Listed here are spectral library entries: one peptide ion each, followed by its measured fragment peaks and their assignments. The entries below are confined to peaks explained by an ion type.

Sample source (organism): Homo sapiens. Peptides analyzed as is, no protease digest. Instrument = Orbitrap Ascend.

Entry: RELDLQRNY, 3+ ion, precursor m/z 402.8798
136.076	999	imm. Y
182.082	135	y1+
286.152	129	b2+
399.236	158	b3+
452.226	82	y3+
514.262	654	b4+
563.258	128	y4-NH3+
580.283	259	y4+
Conf.: 99%